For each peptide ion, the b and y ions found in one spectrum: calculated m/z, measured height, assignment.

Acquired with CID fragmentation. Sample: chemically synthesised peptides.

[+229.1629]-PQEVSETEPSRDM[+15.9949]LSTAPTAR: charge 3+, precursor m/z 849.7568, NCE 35
1) mass:584.324 | relInt:1428 | annotation:b3
2) mass:709.856 | relInt:7144 | annotation:y13++
3) mass:792.889 | relInt:10000 | annotation:b12++
4) mass:824.902 | relInt:2856 | annotation:y15++
5) mass:899.467 | relInt:4285 | annotation:b6
6) mass:1052.507 | relInt:1428 | annotation:b17++
7) mass:1129.557 | relInt:5713 | annotation:b8
8) mass:1187.076 | relInt:1428 | annotation:b20++

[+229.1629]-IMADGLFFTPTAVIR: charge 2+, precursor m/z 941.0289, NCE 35
1) mass:343.254 | relInt:1600 | annotation:b1
2) mass:387.271 | relInt:100 | annotation:y3
3) mass:458.309 | relInt:200 | annotation:y4
4) mass:474.295 | relInt:1801 | annotation:b2
5) mass:545.332 | relInt:1200 | annotation:b3
6) mass:656.409 | relInt:1801 | annotation:y6
7) mass:660.359 | relInt:9302 | annotation:b4
8) mass:717.380 | relInt:1500 | annotation:b5
9) mass:757.457 | relInt:1400 | annotation:y7
10) mass:830.464 | relInt:3000 | annotation:b6
11) mass:904.525 | relInt:2100 | annotation:y8
12) mass:977.533 | relInt:2100 | annotation:b7
13) mass:1051.594 | relInt:3000 | annotation:y9
14) mass:1124.601 | relInt:1500 | annotation:b8
15) mass:1164.678 | relInt:700 | annotation:y10
16) mass:1221.699 | relInt:10000 | annotation:y11
17) mass:1225.649 | relInt:1700 | annotation:b9
18) mass:1336.726 | relInt:1600 | annotation:y12
19) mass:1407.763 | relInt:1500 | annotation:y13
20) mass:1494.786 | relInt:300 | annotation:b12
21) mass:1538.804 | relInt:2800 | annotation:y14
22) mass:1593.855 | relInt:300 | annotation:b13
23) mass:1706.939 | relInt:500 | annotation:b14

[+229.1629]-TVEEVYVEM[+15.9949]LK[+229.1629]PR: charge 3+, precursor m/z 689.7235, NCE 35
1) mass:445.278 | relInt:10000 | annotation:y5++
2) mass:559.329 | relInt:5000 | annotation:b3
3) mass:787.440 | relInt:10000 | annotation:b5
4) mass:898.499 | relInt:10000 | annotation:b11++
5) mass:950.503 | relInt:5000 | annotation:b6

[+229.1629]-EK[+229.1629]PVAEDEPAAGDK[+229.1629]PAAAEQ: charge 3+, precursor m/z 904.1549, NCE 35
1) mass:276.119 | relInt:114 | annotation:y2
2) mass:359.213 | relInt:1591 | annotation:b1
3) mass:418.193 | relInt:227 | annotation:y4
4) mass:456.800 | relInt:341 | annotation:b4++
5) mass:472.274 | relInt:341 | annotation:y7++
6) mass:489.230 | relInt:227 | annotation:y5
7) mass:492.318 | relInt:909 | annotation:b5++
8) mass:529.788 | relInt:682 | annotation:y8++
9) mass:556.839 | relInt:1819 | annotation:b6++
10) mass:558.298 | relInt:455 | annotation:y9++
11) mass:586.283 | relInt:2615 | annotation:y6
12) mass:593.817 | relInt:227 | annotation:y10++
13) mass:614.353 | relInt:10000 | annotation:b7++
14) mass:629.335 | relInt:568 | annotation:y11++
15) mass:677.862 | relInt:2500 | annotation:y12++
16) mass:678.874 | relInt:6933 | annotation:b8++
17) mass:716.471 | relInt:2046 | annotation:b2
18) mass:727.401 | relInt:2500 | annotation:b9++
19) mass:742.383 | relInt:455 | annotation:y13++
20) mass:762.919 | relInt:5798 | annotation:b10++
21) mass:798.438 | relInt:4205 | annotation:b11++
22) mass:799.897 | relInt:2842 | annotation:y14++
23) mass:813.523 | relInt:1250 | annotation:b3
24) mass:826.948 | relInt:1932 | annotation:b12++
25) mass:884.462 | relInt:8523 | annotation:b13++
26) mass:912.592 | relInt:455 | annotation:b4
27) mass:943.541 | relInt:4886 | annotation:y7
28) mass:949.471 | relInt:341 | annotation:y17++
29) mass:983.629 | relInt:341 | annotation:b5
30) mass:1058.568 | relInt:909 | annotation:y8
31) mass:1063.091 | relInt:5798 | annotation:b14++
32) mass:1111.617 | relInt:568 | annotation:b15++
33) mass:1112.672 | relInt:1591 | annotation:b6
34) mass:1115.589 | relInt:3751 | annotation:y9
35) mass:1147.136 | relInt:1364 | annotation:b16++
36) mass:1176.626 | relInt:1364 | annotation:y19++
37) mass:1182.654 | relInt:1023 | annotation:b17++
38) mass:1186.627 | relInt:2386 | annotation:y10
39) mass:1218.173 | relInt:2386 | annotation:b18++
40) mass:1227.698 | relInt:909 | annotation:b7
41) mass:1257.664 | relInt:455 | annotation:y11
42) mass:1282.694 | relInt:1705 | annotation:b19++
43) mass:1354.716 | relInt:2842 | annotation:y12
44) mass:1356.741 | relInt:2956 | annotation:b8
45) mass:1483.759 | relInt:2159 | annotation:y13
46) mass:1524.831 | relInt:114 | annotation:b10
47) mass:1595.868 | relInt:455 | annotation:b11
48) mass:1598.786 | relInt:114 | annotation:y14
49) mass:1652.890 | relInt:909 | annotation:b12
50) mass:1727.828 | relInt:227 | annotation:y15
51) mass:1767.917 | relInt:796 | annotation:b13

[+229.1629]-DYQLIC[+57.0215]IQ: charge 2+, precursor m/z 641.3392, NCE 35
1) mass:260.160 | relInt:800 | annotation:y2
2) mass:345.197 | relInt:300 | annotation:b1
3) mass:420.191 | relInt:4500 | annotation:y3
4) mass:508.260 | relInt:200 | annotation:b2
5) mass:533.275 | relInt:700 | annotation:y4
6) mass:636.319 | relInt:100 | annotation:b3
7) mass:749.403 | relInt:1400 | annotation:b4
8) mass:774.418 | relInt:300 | annotation:y6
9) mass:862.487 | relInt:10000 | annotation:b5
10) mass:1022.518 | relInt:2900 | annotation:b6
11) mass:1135.602 | relInt:3999 | annotation:b7

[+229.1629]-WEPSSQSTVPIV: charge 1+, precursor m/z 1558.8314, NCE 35
1) mass:545.292 | relInt:800 | annotation:b2
2) mass:729.377 | relInt:200 | annotation:b4
3) mass:816.409 | relInt:300 | annotation:b5
4) mass:944.468 | relInt:800 | annotation:b6
5) mass:1014.547 | relInt:200 | annotation:y10
6) mass:1031.500 | relInt:600 | annotation:b7
7) mass:1132.547 | relInt:2800 | annotation:b8
8) mass:1231.616 | relInt:10000 | annotation:b9
9) mass:1328.668 | relInt:200 | annotation:b10
10) mass:1441.752 | relInt:1801 | annotation:b11

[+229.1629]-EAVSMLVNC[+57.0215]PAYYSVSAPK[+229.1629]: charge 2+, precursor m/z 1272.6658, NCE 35
1) mass:359.213 | relInt:300 | annotation:b1
2) mass:376.276 | relInt:800 | annotation:y1
3) mass:430.250 | relInt:1600 | annotation:b2
4) mass:473.328 | relInt:10000 | annotation:y2
5) mass:529.318 | relInt:2800 | annotation:b3
6) mass:544.366 | relInt:1801 | annotation:y3
7) mass:607.835 | relInt:100 | annotation:y9++
8) mass:616.350 | relInt:3301 | annotation:b4
9) mass:631.398 | relInt:3701 | annotation:y4
10) mass:656.361 | relInt:800 | annotation:y10++
11) mass:730.466 | relInt:1899 | annotation:y5
12) mass:736.376 | relInt:100 | annotation:y11++
13) mass:747.391 | relInt:5000 | annotation:b5
14) mass:793.398 | relInt:200 | annotation:y12++
15) mass:817.498 | relInt:3799 | annotation:y6
16) mass:842.932 | relInt:700 | annotation:y13++
17) mass:860.475 | relInt:8501 | annotation:b6
18) mass:899.474 | relInt:300 | annotation:y14++
19) mass:959.543 | relInt:8198 | annotation:b7
20) mass:964.994 | relInt:200 | annotation:y15++
21) mass:980.561 | relInt:3401 | annotation:y7
22) mass:1008.510 | relInt:300 | annotation:y16++
23) mass:1058.044 | relInt:500 | annotation:y17++
24) mass:1073.586 | relInt:4500 | annotation:b8
25) mass:1093.563 | relInt:600 | annotation:y18++
26) mass:1143.625 | relInt:2500 | annotation:y8
27) mass:1214.662 | relInt:1100 | annotation:y9
28) mass:1233.617 | relInt:7402 | annotation:b9
29) mass:1311.715 | relInt:8398 | annotation:y10
30) mass:1330.670 | relInt:200 | annotation:b10
31) mass:1401.707 | relInt:1300 | annotation:b11
32) mass:1471.745 | relInt:3201 | annotation:y11
33) mass:1564.770 | relInt:2300 | annotation:b12
34) mass:1585.788 | relInt:5498 | annotation:y12
35) mass:1684.857 | relInt:2700 | annotation:y13
36) mass:1727.833 | relInt:1500 | annotation:b13
37) mass:1797.941 | relInt:1400 | annotation:y14
38) mass:1814.865 | relInt:500 | annotation:b14
39) mass:1913.934 | relInt:800 | annotation:b15
40) mass:1928.981 | relInt:500 | annotation:y15

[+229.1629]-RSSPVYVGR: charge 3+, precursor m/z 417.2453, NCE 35
1) mass:175.119 | relInt:2500 | annotation:y1
2) mass:193.639 | relInt:1700 | annotation:b1++
3) mass:232.140 | relInt:1600 | annotation:y2
4) mass:237.155 | relInt:1801 | annotation:b2++
5) mass:247.640 | relInt:600 | annotation:y4++
6) mass:280.671 | relInt:4199 | annotation:b3++
7) mass:297.174 | relInt:300 | annotation:y5++
8) mass:329.198 | relInt:1000 | annotation:b4++
9) mass:331.209 | relInt:3301 | annotation:y3
10) mass:345.700 | relInt:2400 | annotation:y6++
11) mass:378.732 | relInt:4199 | annotation:b5++
12) mass:386.271 | relInt:700 | annotation:b1
13) mass:389.216 | relInt:1300 | annotation:y7++
14) mass:460.264 | relInt:7002 | annotation:b6++
15) mass:473.303 | relInt:500 | annotation:b2
16) mass:494.272 | relInt:10000 | annotation:y4
17) mass:509.798 | relInt:5098 | annotation:b7++
18) mass:538.309 | relInt:6299 | annotation:b8++
19) mass:560.335 | relInt:400 | annotation:b3
20) mass:593.341 | relInt:1600 | annotation:y5
21) mass:657.388 | relInt:200 | annotation:b4
22) mass:690.393 | relInt:3201 | annotation:y6
23) mass:756.457 | relInt:900 | annotation:b5
24) mass:777.425 | relInt:900 | annotation:y7
25) mass:864.457 | relInt:300 | annotation:y8
26) mass:919.520 | relInt:500 | annotation:b6